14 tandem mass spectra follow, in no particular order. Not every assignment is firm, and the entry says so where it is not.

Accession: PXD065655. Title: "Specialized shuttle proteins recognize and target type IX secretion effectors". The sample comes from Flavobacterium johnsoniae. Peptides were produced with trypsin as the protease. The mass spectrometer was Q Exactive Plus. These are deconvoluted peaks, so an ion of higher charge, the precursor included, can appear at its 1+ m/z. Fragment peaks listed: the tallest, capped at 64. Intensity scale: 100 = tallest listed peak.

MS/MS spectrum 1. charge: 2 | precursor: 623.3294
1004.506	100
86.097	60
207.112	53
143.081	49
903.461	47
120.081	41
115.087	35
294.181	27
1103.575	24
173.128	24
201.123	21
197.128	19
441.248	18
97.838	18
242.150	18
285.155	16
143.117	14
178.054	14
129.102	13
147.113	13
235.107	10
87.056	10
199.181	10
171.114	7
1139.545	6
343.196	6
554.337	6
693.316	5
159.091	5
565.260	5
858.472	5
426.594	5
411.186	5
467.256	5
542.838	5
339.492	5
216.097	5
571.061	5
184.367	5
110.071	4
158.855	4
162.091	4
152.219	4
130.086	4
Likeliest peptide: AAVTS(fo)SFLFFK, probability 50%; else AAVTSS(fo)FLFFK, probability 40%
The fragments leave the site open.
Ion assignments, taking the likeliest candidate:
1004.506	100 (y8)
86.097	60 (imm L/I)
207.112	53 (int(SF-CO))
143.081	49 (b2)
903.461	47 (y7)
120.081	41 (imm F)
115.087	35 (a2)
294.181	27 (y2)
1103.575	24 (y9)
173.128	24 (int(VT-CO))
201.123	21 (int(VT))
197.128	19 (n/a)
441.248	18 (y3)
97.838	18 (n/a)
242.150	18 (b3)
285.155	16 (n/a)
143.117	14 (int(AV-CO))
178.054	14 (n/a)
129.102	13 (y1-H2O)
147.113	13 (y1)
235.107	10 (int(SF))
87.056	10 (n/a)
199.181	10 (n/a)
171.114	7 (int(AV))
1139.545	6 (n/a)
343.196	6 (b4)
554.337	6 (y4)
693.316	5 (n/a)
159.091	5 (n/a)
565.260	5 (n/a)
858.472	5 (n/a)
426.594	5 (n/a)
411.186	5 (n/a)
467.256	5 (n/a)
542.838	5 (n/a)
339.492	5 (n/a)
216.097	5 (n/a)
571.061	5 (n/a)
184.367	5 (n/a)
110.071	4 (n/a)
158.855	4 (n/a)
162.091	4 (n/a)
152.219	4 (n/a)
130.086	4 (y1-NH3)

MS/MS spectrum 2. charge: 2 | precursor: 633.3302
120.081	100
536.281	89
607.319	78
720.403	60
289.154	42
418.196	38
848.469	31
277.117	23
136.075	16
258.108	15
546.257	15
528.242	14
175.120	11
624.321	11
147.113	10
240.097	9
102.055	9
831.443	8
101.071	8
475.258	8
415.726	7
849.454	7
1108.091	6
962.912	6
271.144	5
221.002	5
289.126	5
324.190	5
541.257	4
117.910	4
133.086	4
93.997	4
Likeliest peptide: (fo)-LFEQLAPTYR, probability 90%
Calculated monoisotopic mass: 1264.6452 Da | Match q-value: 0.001
Ion assignments:
120.081	100 (imm F)
536.281	89 (y4)
607.319	78 (y5)
720.403	60 (y6)
289.154	42 (b2)
418.196	38 (b3)
848.469	31 (y7)
277.117	23 (int(FE))
136.075	16 (imm Y)
258.108	15 (int(EQ))
546.257	15 (b4)
528.242	14 (b4-H2O)
175.120	11 (y1)
624.321	11 (precursor-H2O++)
147.113	10 (n/a)
240.097	9 (int(EQ-H2O))
102.055	9 (imm E)
831.443	8 (y7-NH3)
101.071	8 (imm Q)
475.258	8 (n/a)
415.726	7 (y7-H2O++)
849.454	7 (n/a)
1108.091	6 (n/a)
962.912	6 (n/a)
271.144	5 (b2-H2O)
221.002	5 (n/a)
289.126	5 (n/a)
324.190	5 (n/a)
541.257	4 (n/a)
117.910	4 (n/a)
133.086	4 (n/a)
93.997	4 (n/a)

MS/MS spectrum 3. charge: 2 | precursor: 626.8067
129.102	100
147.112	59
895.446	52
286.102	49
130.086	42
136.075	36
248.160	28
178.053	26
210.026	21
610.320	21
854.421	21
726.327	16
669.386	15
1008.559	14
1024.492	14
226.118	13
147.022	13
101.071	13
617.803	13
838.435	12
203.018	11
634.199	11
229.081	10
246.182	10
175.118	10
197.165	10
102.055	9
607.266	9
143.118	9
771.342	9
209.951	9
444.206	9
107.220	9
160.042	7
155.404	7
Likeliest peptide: (fo)-AEGLKEDAYTK, probability 90%
Calculated monoisotopic mass: 1251.5983 Da | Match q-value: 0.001
Ion assignments:
129.102	100 (y1-H2O)
147.112	59 (y1)
895.446	52 (n/a)
286.102	49 (b3)
130.086	42 (y1-NH3)
136.075	36 (imm Y)
248.160	28 (y2)
178.053	26 (n/a)
210.026	21 (n/a)
610.320	21 (n/a)
854.421	21 (y7)
726.327	16 (y6)
669.386	15 (n/a)
1008.559	14 (n/a)
1024.492	14 (n/a)
226.118	13 (n/a)
147.022	13 (n/a)
101.071	13 (n/a)
617.803	13 (precursor-H2O++)
838.435	12 (n/a)
203.018	11 (n/a)
634.199	11 (n/a)
229.081	10 (b2)
246.182	10 (n/a)
175.118	10 (n/a)
197.165	10 (n/a)
102.055	9 (imm E)
607.266	9 (n/a)
143.118	9 (n/a)
771.342	9 (b7)
209.951	9 (n/a)
444.206	9 (int(KEDA))
107.220	9 (n/a)
160.042	7 (n/a)
155.404	7 (n/a)

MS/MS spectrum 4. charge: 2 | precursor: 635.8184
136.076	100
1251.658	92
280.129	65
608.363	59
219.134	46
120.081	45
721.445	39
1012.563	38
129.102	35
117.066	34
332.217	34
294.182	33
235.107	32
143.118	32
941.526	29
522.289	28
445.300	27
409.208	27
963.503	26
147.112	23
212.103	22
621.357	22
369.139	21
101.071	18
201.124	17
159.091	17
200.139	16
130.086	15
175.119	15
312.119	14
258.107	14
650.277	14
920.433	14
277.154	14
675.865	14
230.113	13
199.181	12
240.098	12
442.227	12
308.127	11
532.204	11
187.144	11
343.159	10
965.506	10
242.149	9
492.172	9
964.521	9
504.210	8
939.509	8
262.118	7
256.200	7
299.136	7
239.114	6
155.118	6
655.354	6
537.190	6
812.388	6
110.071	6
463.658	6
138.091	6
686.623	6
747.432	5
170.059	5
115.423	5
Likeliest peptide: (cam)-SYDNIVIDFK, probability 70%
Ion assignments:
136.076	100 (imm Y)
1251.658	92 (n/a)
280.129	65 (a2)
608.363	59 (n/a)
219.134	46 (n/a)
120.081	45 (imm F)
721.445	39 (n/a)
1012.563	38 (n/a)
129.102	35 (y1-H2O)
117.066	34 (a1)
332.217	34 (n/a)
294.182	33 (y2)
235.107	32 (n/a)
143.118	32 (n/a)
941.526	29 (n/a)
522.289	28 (y4)
445.300	27 (n/a)
409.208	27 (y3)
963.503	26 (y8)
147.112	23 (y1)
212.103	22 (n/a)
621.357	22 (y5)
369.139	21 (n/a)
101.071	18 (n/a)
201.124	17 (n/a)
159.091	17 (n/a)
200.139	16 (n/a)
130.086	15 (y1-NH3)
175.119	15 (n/a)
312.119	14 (n/a)
258.107	14 (n/a)
650.277	14 (b5)
920.433	14 (n/a)
277.154	14 (y2-NH3)
675.865	14 (n/a)
230.113	13 (n/a)
199.181	12 (n/a)
240.098	12 (n/a)
442.227	12 (int(DNIV))
308.127	11 (b2)
532.204	11 (n/a)
187.144	11 (n/a)
343.159	10 (int(DNI))
965.506	10 (n/a)
242.149	9 (n/a)
492.172	9 (n/a)
964.521	9 (n/a)
504.210	8 (n/a)
939.509	8 (n/a)
262.118	7 (n/a)
256.200	7 (n/a)
299.136	7 (n/a)
239.114	6 (n/a)
155.118	6 (n/a)
655.354	6 (n/a)
537.190	6 (b4)
812.388	6 (n/a)
110.071	6 (n/a)
463.658	6 (n/a)
138.091	6 (n/a)
686.623	6 (n/a)
747.432	5 (n/a)
170.059	5 (n/a)
115.423	5 (n/a)

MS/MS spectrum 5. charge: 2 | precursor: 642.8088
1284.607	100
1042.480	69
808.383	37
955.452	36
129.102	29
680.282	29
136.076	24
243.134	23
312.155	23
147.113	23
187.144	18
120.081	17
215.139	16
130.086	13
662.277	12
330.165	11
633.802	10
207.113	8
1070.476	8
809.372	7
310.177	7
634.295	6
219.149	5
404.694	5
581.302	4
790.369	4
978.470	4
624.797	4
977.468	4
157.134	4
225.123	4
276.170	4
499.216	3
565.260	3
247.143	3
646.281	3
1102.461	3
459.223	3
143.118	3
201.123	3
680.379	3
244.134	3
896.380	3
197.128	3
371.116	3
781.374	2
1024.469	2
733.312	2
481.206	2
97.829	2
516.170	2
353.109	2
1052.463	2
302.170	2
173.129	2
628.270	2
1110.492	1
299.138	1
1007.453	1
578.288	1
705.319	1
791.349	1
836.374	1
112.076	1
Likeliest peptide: [+27.9949]-TVTFNRC[+45.9877]EIK, probability 40%
Ion assignments:
1284.607	100 (precursor)
1042.480	69 (n/a)
808.383	37 (y6)
955.452	36 (y7)
129.102	29 (y1-H2O)
680.282	29 (n/a)
136.076	24 (n/a)
243.134	23 (n/a)
312.155	23 (b3-H2O)
147.113	23 (y1)
187.144	18 (n/a)
120.081	17 (imm F)
215.139	16 (n/a)
130.086	13 (y1-NH3)
662.277	12 (n/a)
330.165	11 (b3)
633.802	10 (precursor-H2O++)
207.113	8 (n/a)
1070.476	8 (n/a)
809.372	7 (n/a)
310.177	7 (n/a)
634.295	6 (precursor-NH3++)
219.149	5 (n/a)
404.694	5 (y6++)
581.302	4 (n/a)
790.369	4 (y6-H2O)
978.470	4 (n/a)
624.797	4 (n/a)
977.468	4 (n/a)
157.134	4 (n/a)
225.123	4 (n/a)
276.170	4 (n/a)
499.216	3 (n/a)
565.260	3 (n/a)
247.143	3 (n/a)
646.281	3 (n/a)
1102.461	3 (n/a)
459.223	3 (b4-H2O)
143.118	3 (n/a)
201.123	3 (a2)
680.379	3 (n/a)
244.134	3 (n/a)
896.380	3 (b7)
197.128	3 (n/a)
371.116	3 (n/a)
781.374	2 (n/a)
1024.469	2 (n/a)
733.312	2 (n/a)
481.206	2 (n/a)
97.829	2 (n/a)
516.170	2 (n/a)
353.109	2 (n/a)
1052.463	2 (n/a)
302.170	2 (a3)
173.129	2 (n/a)
628.270	2 (n/a)
1110.492	1 (n/a)
299.138	1 (n/a)
1007.453	1 (n/a)
578.288	1 (y9++)
705.319	1 (n/a)
791.349	1 (y6-NH3)
836.374	1 (n/a)
112.076	1 (n/a)

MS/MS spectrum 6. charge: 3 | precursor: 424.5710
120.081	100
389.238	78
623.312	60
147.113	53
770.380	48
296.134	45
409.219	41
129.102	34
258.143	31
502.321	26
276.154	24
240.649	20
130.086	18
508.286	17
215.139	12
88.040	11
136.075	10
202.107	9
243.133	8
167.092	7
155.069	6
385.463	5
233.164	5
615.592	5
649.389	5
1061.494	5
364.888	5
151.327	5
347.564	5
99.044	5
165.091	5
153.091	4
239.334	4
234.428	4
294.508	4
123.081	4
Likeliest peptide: (cam)-THLVDFLLEK, probability 55%; else TH(cam)LVDFLLEK, probability 15%
The fragments leave the site open.
Ion assignments, taking the likeliest candidate:
120.081	100 (imm F)
389.238	78 (y3)
623.312	60 (b5)
147.113	53 (y1)
770.380	48 (b6)
296.134	45 (b2)
409.219	41 (b3)
129.102	34 (y1-H2O)
258.143	31 (y2-H2O)
502.321	26 (y4)
276.154	24 (y2)
240.649	20 (n/a)
130.086	18 (y1-NH3)
508.286	17 (b4)
215.139	12 (int(LE-CO))
88.040	11 (imm D)
136.075	10 (n/a)
202.107	9 (n/a)
243.133	8 (int(LE))
167.092	7 (n/a)
155.069	6 (n/a)
385.463	5 (n/a)
233.164	5 (n/a)
615.592	5 (n/a)
649.389	5 (y5)
1061.494	5 (n/a)
364.888	5 (n/a)
151.327	5 (n/a)
347.564	5 (n/a)
99.044	5 (n/a)
165.091	5 (n/a)
153.091	4 (n/a)
239.334	4 (n/a)
234.428	4 (n/a)
294.508	4 (n/a)
123.081	4 (n/a)

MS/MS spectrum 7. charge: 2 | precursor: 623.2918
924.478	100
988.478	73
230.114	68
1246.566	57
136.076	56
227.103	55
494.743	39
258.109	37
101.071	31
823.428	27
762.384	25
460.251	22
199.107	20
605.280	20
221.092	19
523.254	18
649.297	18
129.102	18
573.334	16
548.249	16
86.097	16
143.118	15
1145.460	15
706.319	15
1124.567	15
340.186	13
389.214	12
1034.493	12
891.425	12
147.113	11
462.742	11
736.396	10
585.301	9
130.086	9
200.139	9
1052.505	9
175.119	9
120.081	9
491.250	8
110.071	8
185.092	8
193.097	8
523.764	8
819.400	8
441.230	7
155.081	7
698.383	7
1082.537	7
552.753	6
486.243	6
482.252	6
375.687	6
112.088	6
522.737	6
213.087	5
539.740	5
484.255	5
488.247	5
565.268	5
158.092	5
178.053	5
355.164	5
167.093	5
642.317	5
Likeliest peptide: (cam)-AEPEITPEM(ox)R, probability 35%; else AE(cam)PEITPEM(ox)R, probability 35%
The fragments leave the site open.
Ion assignments, taking the likeliest candidate:
924.478	100 (y8-CH4SO)
988.478	73 (y8)
230.114	68 (a2)
1246.566	57 (n/a)
136.076	56 (n/a)
227.103	55 (n/a)
494.743	39 (y8++)
258.109	37 (b2)
101.071	31 (a1)
823.428	27 (n/a)
762.384	25 (y6)
460.251	22 (n/a)
199.107	20 (n/a)
605.280	20 (n/a)
221.092	19 (n/a)
523.254	18 (n/a)
649.297	18 (y5)
129.102	18 (n/a)
573.334	16 (n/a)
548.249	16 (y4)
86.097	16 (imm L/I)
143.118	15 (n/a)
1145.460	15 (n/a)
706.319	15 (n/a)
1124.567	15 (n/a)
340.186	13 (int(PEI))
389.214	12 (n/a)
1034.493	12 (n/a)
891.425	12 (y7)
147.113	11 (n/a)
462.742	11 (y8-CH4SO++)
736.396	10 (n/a)
585.301	9 (y5-CH4SO)
130.086	9 (n/a)
200.139	9 (n/a)
1052.505	9 (n/a)
175.119	9 (y1)
120.081	9 (n/a)
491.250	8 (n/a)
110.071	8 (n/a)
185.092	8 (n/a)
193.097	8 (n/a)
523.764	8 (n/a)
819.400	8 (n/a)
441.230	7 (n/a)
155.081	7 (n/a)
698.383	7 (y6-CH4SO)
1082.537	7 (n/a)
552.753	6 (n/a)
486.243	6 (n/a)
482.252	6 (n/a)
375.687	6 (n/a)
112.088	6 (imm R-NH3)
522.737	6 (n/a)
213.087	5 (n/a)
539.740	5 (n/a)
484.255	5 (y4-CH4SO)
488.247	5 (n/a)
565.268	5 (n/a)
158.092	5 (y1-NH3)
178.053	5 (n/a)
355.164	5 (b3)
167.093	5 (n/a)
642.317	5 (n/a)

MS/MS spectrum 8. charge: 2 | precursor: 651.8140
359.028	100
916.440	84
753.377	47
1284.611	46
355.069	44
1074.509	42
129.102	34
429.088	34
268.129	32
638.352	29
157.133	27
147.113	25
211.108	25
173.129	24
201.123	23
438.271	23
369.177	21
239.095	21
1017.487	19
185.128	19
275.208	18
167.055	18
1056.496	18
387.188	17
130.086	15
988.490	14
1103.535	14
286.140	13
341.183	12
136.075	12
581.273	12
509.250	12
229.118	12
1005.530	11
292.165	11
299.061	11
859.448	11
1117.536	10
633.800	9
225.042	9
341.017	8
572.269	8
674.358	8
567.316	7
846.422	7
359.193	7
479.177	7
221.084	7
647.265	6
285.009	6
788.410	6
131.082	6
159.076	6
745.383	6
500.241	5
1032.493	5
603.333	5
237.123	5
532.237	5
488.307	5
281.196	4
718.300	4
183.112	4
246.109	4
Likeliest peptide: (fo)-LSGTYDAEYKK, probability 90%
Calculated monoisotopic mass: 1301.6139 Da
Ion assignments:
359.028	100 (n/a)
916.440	84 (y7)
753.377	47 (y6)
1284.611	46 (n/a)
355.069	44 (n/a)
1074.509	42 (y9)
129.102	34 (y1-H2O)
429.088	34 (n/a)
268.129	32 (b3-H2O)
638.352	29 (y5)
157.133	27 (n/a)
147.113	25 (y1)
211.108	25 (b2-H2O)
173.129	24 (n/a)
201.123	23 (a2)
438.271	23 (y3)
369.177	21 (b4-H2O)
239.095	21 (n/a)
1017.487	19 (y8)
185.128	19 (n/a)
275.208	18 (y2)
167.055	18 (n/a)
1056.496	18 (y9-H2O)
387.188	17 (b4)
130.086	15 (y1-NH3)
988.490	14 (n/a)
1103.535	14 (n/a)
286.140	13 (b3)
341.183	12 (n/a)
136.075	12 (imm Y)
581.273	12 (y10++)
509.250	12 (y8++)
229.118	12 (b2)
1005.530	11 (n/a)
292.165	11 (int(YK))
299.061	11 (n/a)
859.448	11 (n/a)
1117.536	10 (n/a)
633.800	9 (n/a)
225.042	9 (n/a)
341.017	8 (n/a)
572.269	8 (y10-H2O++)
674.358	8 (n/a)
567.316	7 (y4)
846.422	7 (n/a)
359.193	7 (a4)
479.177	7 (int(YDAE))
221.084	7 (n/a)
647.265	6 (b6-H2O)
285.009	6 (n/a)
788.410	6 (n/a)
131.082	6 (int(GT-CO))
159.076	6 (int(GT))
745.383	6 (n/a)
500.241	5 (y8-H2O++)
1032.493	5 (n/a)
603.333	5 (n/a)
237.123	5 (n/a)
532.237	5 (b5-H2O)
488.307	5 (n/a)
281.196	4 (n/a)
718.300	4 (b7-H2O)
183.112	4 (n/a)
246.109	4 (int(SGT))

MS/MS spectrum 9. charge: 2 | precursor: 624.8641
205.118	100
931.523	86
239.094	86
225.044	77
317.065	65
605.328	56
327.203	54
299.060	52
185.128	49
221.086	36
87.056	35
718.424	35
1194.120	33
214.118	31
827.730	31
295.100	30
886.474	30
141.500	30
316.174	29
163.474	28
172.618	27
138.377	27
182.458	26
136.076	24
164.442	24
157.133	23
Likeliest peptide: LASGIYIVNIVS, probability 90%
Calculated monoisotopic mass: 1247.7125 Da | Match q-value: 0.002 | Termini: one end was not made by the enzyme
Ion assignments:
205.118	100 (y2)
931.523	86 (b9)
239.094	86 (n/a)
225.044	77 (n/a)
317.065	65 (n/a)
605.328	56 (b6)
327.203	54 (int(IVN))
299.060	52 (n/a)
185.128	49 (b2)
221.086	36 (n/a)
87.056	35 (imm N)
718.424	35 (n/a)
1194.120	33 (n/a)
214.118	31 (n/a)
827.730	31 (n/a)
295.100	30 (n/a)
886.474	30 (n/a)
141.500	30 (n/a)
316.174	29 (n/a)
163.474	28 (n/a)
172.618	27 (n/a)
138.377	27 (n/a)
182.458	26 (n/a)
136.076	24 (imm Y)
164.442	24 (n/a)
157.133	23 (a2)

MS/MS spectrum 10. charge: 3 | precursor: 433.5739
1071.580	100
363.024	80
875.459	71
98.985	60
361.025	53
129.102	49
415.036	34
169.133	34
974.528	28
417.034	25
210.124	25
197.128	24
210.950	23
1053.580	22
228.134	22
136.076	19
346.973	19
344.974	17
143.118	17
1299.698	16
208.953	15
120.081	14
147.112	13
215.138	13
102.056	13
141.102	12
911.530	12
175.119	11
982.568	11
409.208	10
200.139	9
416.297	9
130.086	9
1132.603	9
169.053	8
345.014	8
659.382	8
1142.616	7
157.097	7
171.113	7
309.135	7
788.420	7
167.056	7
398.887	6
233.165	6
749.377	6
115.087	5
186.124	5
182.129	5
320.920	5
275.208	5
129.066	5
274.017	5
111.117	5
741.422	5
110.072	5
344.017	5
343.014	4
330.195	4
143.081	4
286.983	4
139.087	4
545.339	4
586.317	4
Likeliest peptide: (fo)-KAPVSENELKR, probability 85%
Calculated monoisotopic mass: 1297.6990 Da | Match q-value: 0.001
Ion assignments:
1071.580	100 (y9)
363.024	80 (n/a)
875.459	71 (y7)
98.985	60 (n/a)
361.025	53 (n/a)
129.102	49 (a1)
415.036	34 (n/a)
169.133	34 (n/a)
974.528	28 (y8)
417.034	25 (n/a)
210.124	25 (b2-H2O)
197.128	24 (n/a)
210.950	23 (n/a)
1053.580	22 (n/a)
228.134	22 (b2)
136.076	19 (n/a)
346.973	19 (n/a)
344.974	17 (n/a)
143.118	17 (n/a)
1299.698	16 (n/a)
208.953	15 (n/a)
120.081	14 (n/a)
147.112	13 (n/a)
215.138	13 (n/a)
102.056	13 (imm E)
141.102	12 (n/a)
911.530	12 (n/a)
175.119	11 (y1)
982.568	11 (n/a)
409.208	10 (n/a)
200.139	9 (a2)
416.297	9 (y3)
130.086	9 (n/a)
1132.603	9 (n/a)
169.053	8 (n/a)
345.014	8 (n/a)
659.382	8 (y5)
1142.616	7 (y10)
157.097	7 (b1)
171.113	7 (n/a)
309.135	7 (n/a)
788.420	7 (y6)
167.056	7 (n/a)
398.887	6 (n/a)
233.165	6 (n/a)
749.377	6 (n/a)
115.087	5 (n/a)
186.124	5 (n/a)
182.129	5 (n/a)
320.920	5 (n/a)
275.208	5 (n/a)
129.066	5 (n/a)
274.017	5 (n/a)
111.117	5 (n/a)
741.422	5 (n/a)
110.072	5 (n/a)
344.017	5 (n/a)
343.014	4 (n/a)
330.195	4 (y5++)
143.081	4 (n/a)
286.983	4 (n/a)
139.087	4 (n/a)
545.339	4 (y4)
586.317	4 (n/a)

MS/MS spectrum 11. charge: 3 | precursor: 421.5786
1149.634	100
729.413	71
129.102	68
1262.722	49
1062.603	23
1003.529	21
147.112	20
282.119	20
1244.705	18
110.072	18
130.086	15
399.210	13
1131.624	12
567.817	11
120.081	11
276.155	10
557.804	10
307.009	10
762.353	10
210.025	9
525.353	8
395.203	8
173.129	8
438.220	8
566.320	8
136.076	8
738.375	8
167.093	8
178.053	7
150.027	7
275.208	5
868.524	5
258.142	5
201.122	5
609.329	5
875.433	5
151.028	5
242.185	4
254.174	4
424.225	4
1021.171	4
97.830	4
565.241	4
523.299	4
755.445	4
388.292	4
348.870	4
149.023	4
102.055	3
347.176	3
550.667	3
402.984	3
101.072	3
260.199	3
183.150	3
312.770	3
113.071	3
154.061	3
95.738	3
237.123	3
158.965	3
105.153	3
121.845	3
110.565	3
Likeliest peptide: no reliable match

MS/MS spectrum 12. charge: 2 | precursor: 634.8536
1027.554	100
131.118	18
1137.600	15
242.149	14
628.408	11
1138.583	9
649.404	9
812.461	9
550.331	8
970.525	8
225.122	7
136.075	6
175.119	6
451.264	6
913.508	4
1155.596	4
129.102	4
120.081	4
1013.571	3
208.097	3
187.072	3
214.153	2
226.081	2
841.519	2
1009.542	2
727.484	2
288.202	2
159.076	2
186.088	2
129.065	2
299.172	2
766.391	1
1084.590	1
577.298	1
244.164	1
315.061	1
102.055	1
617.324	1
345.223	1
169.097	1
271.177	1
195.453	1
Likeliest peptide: IAGPWEGKIGLQ, probability 55%
Ion assignments:
1027.554	100 (y9)
131.118	18 (n/a)
1137.600	15 (y11-H2O)
242.149	14 (b3)
628.408	11 (n/a)
1138.583	9 (y11-NH3)
649.404	9 (n/a)
812.461	9 (n/a)
550.331	8 (n/a)
970.525	8 (n/a)
225.122	7 (n/a)
136.075	6 (n/a)
175.119	6 (n/a)
451.264	6 (n/a)
913.508	4 (n/a)
1155.596	4 (n/a)
129.102	4 (n/a)
120.081	4 (n/a)
1013.571	3 (n/a)
208.097	3 (n/a)
187.072	3 (int(EG))
214.153	2 (a3)
226.081	2 (n/a)
841.519	2 (n/a)
1009.542	2 (b10)
727.484	2 (n/a)
288.202	2 (n/a)
159.076	2 (int(EG-CO))
186.088	2 (n/a)
129.065	2 (y1-H2O)
299.172	2 (y3-H2O)
766.391	1 (n/a)
1084.590	1 (n/a)
577.298	1 (n/a)
244.164	1 (n/a)
315.061	1 (n/a)
102.055	1 (imm E)
617.324	1 (n/a)
345.223	1 (n/a)
169.097	1 (n/a)
271.177	1 (n/a)
195.453	1 (n/a)

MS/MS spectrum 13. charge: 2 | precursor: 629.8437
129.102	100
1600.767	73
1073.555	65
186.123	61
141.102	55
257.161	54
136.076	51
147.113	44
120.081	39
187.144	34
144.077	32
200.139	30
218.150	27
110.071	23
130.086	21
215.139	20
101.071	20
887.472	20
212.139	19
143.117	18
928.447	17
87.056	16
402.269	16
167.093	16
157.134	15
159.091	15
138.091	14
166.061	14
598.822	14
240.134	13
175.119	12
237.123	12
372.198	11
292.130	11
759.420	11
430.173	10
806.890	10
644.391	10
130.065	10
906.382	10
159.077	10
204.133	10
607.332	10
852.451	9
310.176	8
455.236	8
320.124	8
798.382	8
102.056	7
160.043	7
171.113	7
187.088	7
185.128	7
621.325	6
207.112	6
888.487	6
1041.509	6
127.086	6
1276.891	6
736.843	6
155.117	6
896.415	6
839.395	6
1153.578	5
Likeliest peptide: (cam)-KWQDIEALAK, probability 70%; else K(cam)WQDIEALAK, probability 20%
The fragments leave the site open.
Ion assignments, taking the likeliest candidate:
129.102	100 (y1-H2O)
1600.767	73 (n/a)
1073.555	65 (y9)
186.123	61 (b1)
141.102	55 (n/a)
257.161	54 (n/a)
136.076	51 (n/a)
147.113	44 (y1)
120.081	39 (n/a)
187.144	34 (n/a)
144.077	32 (n/a)
200.139	30 (y2-H2O)
218.150	27 (y2)
110.071	23 (n/a)
130.086	21 (y1-NH3)
215.139	20 (n/a)
101.071	20 (imm Q)
887.472	20 (y8)
212.139	19 (n/a)
143.117	18 (n/a)
928.447	17 (b7)
87.056	16 (n/a)
402.269	16 (y4)
167.093	16 (n/a)
157.134	15 (n/a)
159.091	15 (imm W)
138.091	14 (n/a)
166.061	14 (n/a)
598.822	14 (n/a)
240.134	13 (n/a)
175.119	12 (n/a)
237.123	12 (n/a)
372.198	11 (b2)
292.130	11 (n/a)
759.420	11 (y7)
430.173	10 (n/a)
806.890	10 (n/a)
644.391	10 (y6)
130.065	10 (n/a)
906.382	10 (n/a)
159.077	10 (n/a)
204.133	10 (n/a)
607.332	10 (n/a)
852.451	9 (n/a)
310.176	8 (n/a)
455.236	8 (n/a)
320.124	8 (n/a)
798.382	8 (n/a)
102.056	7 (imm E)
160.043	7 (n/a)
171.113	7 (n/a)
187.088	7 (n/a)
185.128	7 (n/a)
621.325	6 (precursor-NH3++)
207.112	6 (n/a)
888.487	6 (n/a)
1041.509	6 (n/a)
127.086	6 (n/a)
1276.891	6 (n/a)
736.843	6 (n/a)
155.117	6 (n/a)
896.415	6 (n/a)
839.395	6 (b6-H2O)
1153.578	5 (n/a)

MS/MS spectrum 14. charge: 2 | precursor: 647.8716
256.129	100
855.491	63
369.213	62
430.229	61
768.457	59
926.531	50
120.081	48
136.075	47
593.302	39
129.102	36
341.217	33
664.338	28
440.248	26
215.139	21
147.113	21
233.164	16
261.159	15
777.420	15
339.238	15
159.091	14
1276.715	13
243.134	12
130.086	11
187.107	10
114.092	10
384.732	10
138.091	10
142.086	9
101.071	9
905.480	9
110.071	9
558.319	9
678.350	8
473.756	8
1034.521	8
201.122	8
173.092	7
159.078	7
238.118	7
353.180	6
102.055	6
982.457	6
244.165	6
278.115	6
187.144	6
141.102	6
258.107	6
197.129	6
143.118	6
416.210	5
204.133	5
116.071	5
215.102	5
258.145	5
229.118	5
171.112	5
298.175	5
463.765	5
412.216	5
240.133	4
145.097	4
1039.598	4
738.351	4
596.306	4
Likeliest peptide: (fo)-INLASPLKPGEK, probability 85%
Calculated monoisotopic mass: 1293.7293 Da | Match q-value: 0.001
Ion assignments:
256.129	100 (b2)
855.491	63 (y8)
369.213	62 (b3)
430.229	61 (y4)
768.457	59 (y7)
926.531	50 (y9)
120.081	48 (n/a)
136.075	47 (n/a)
593.302	39 (n/a)
129.102	36 (y1-H2O)
341.217	33 (a3)
664.338	28 (n/a)
440.248	26 (b4)
215.139	21 (n/a)
147.113	21 (y1)
233.164	16 (n/a)
261.159	15 (n/a)
777.420	15 (n/a)
339.238	15 (int(PLK))
159.091	14 (n/a)
1276.715	13 (n/a)
243.134	12 (n/a)
130.086	11 (y1-NH3)
187.107	10 (n/a)
114.092	10 (a1)
384.732	10 (y7++)
138.091	10 (n/a)
142.086	9 (b1)
101.071	9 (n/a)
905.480	9 (n/a)
110.071	9 (n/a)
558.319	9 (y5)
678.350	8 (n/a)
473.756	8 (n/a)
1034.521	8 (n/a)
201.122	8 (n/a)
173.092	7 (n/a)
159.078	7 (int(AS))
238.118	7 (b2-H2O)
353.180	6 (n/a)
102.055	6 (imm E)
982.457	6 (n/a)
244.165	6 (n/a)
278.115	6 (n/a)
187.144	6 (n/a)
141.102	6 (n/a)
258.107	6 (n/a)
197.129	6 (n/a)
143.118	6 (n/a)
416.210	5 (n/a)
204.133	5 (n/a)
116.071	5 (n/a)
215.102	5 (n/a)
258.145	5 (y2-H2O)
229.118	5 (n/a)
171.112	5 (n/a)
298.175	5 (int(SPL))
463.765	5 (y9++)
412.216	5 (y4-H2O)
240.133	4 (n/a)
145.097	4 (n/a)
1039.598	4 (y10)
738.351	4 (n/a)
596.306	4 (n/a)